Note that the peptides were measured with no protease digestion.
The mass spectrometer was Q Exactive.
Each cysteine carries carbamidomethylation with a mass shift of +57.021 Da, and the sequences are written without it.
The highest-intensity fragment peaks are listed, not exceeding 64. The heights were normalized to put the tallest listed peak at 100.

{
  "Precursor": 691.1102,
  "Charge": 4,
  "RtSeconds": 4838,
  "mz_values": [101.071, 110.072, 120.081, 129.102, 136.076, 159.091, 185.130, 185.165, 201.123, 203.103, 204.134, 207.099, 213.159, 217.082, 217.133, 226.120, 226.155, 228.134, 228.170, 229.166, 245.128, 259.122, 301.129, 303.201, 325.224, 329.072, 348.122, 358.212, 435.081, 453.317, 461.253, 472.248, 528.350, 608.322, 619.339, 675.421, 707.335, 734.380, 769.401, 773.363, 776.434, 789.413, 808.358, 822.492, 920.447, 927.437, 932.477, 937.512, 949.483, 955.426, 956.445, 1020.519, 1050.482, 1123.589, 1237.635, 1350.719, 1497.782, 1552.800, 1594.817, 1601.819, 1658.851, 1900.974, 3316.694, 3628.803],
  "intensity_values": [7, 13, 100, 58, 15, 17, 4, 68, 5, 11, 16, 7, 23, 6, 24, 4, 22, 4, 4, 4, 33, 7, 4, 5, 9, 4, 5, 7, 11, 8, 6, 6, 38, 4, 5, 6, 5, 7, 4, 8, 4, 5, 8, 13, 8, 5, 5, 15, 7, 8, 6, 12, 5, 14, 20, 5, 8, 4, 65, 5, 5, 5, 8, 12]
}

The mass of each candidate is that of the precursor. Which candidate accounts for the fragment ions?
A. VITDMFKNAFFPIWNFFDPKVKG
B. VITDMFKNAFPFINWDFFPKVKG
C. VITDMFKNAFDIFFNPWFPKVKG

B, namely VITDMFKNAFPFINWDFFPKVKG.

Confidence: 0.99
Ions assigned: 120.081: immonium F, 159.091: immonium W, 185.165: a2, 204.134: y2, 213.159: b2, 217.082: internal TD, 217.133: internal FP-CO, 226.155: internal PK, 228.134: internal IN, 228.170: internal KV, 245.128: internal FP, 301.129: internal NW, 303.201: y3, 325.224: internal PKV, 348.122: internal TDM, 358.212: internal PFI, 453.317: internal PKVK, 461.253: internal FKNA, 528.350: y5, 675.421: y6, 707.335: b6, 773.363: internal PFINWD, 789.413: y13-NH3(2+), 822.492: y7, 937.512: y8, 949.483: b8, 1020.519: b9, 1123.589: y9, 1237.635: y10, 1350.719: y11, 1497.782: y12, 1594.817: y13